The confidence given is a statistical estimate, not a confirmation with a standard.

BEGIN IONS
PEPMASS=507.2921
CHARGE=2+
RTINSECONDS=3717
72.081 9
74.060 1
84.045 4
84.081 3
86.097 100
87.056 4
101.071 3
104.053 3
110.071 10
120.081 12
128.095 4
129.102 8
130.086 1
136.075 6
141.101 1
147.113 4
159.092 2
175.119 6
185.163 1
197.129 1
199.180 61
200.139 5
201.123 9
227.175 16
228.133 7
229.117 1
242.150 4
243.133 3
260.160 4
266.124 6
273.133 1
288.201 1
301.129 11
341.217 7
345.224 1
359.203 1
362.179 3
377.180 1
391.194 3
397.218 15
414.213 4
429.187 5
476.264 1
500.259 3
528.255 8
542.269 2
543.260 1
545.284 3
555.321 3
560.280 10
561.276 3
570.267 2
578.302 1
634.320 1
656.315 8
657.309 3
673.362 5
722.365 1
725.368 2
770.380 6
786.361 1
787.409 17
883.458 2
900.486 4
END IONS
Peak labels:
84.045  Q-NH3 immonium
86.097  L/I immonium
87.056  N immonium
101.071  Q immonium
110.071  H immonium
136.075  Y immonium
199.180  a2+
200.139  internal-LN-CO
227.175  b2+
228.133  internal-LN
242.150  y2-H2O+
243.133  y2-NH3+
260.160  y2+
266.124  internal-HQ
273.133  internal-YH-CO
301.129  internal-YH
341.217  b3+
391.194  internal-NIY
397.218  y3+
414.213  internal-IYH
429.187  internal-YHQ
528.255  internal-NIYH
542.269  y4-H2O+
543.260  y4-NH3+
560.280  y4+
673.362  y5+
770.380  y6-NH3+
787.409  y6+
883.458  y7-NH3+
900.486  y7+
Plausible peptides:
1. LLNIYHQL | very strong, 99%
Modifications: none; Calculated monoisotopic mass: 1012.5706 Da; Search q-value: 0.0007; Protein match: Sarcosine dehydrogenase (A0A7M7H5V6); Organism: Nasonia vitripennis; Stretches of unproven order: Q7-L8

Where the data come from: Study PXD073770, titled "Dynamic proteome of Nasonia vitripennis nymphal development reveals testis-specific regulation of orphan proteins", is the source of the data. The specimen is from Nasonia vitripennis. Protease: trypsin. These spectra were measured on Q Exactive HF.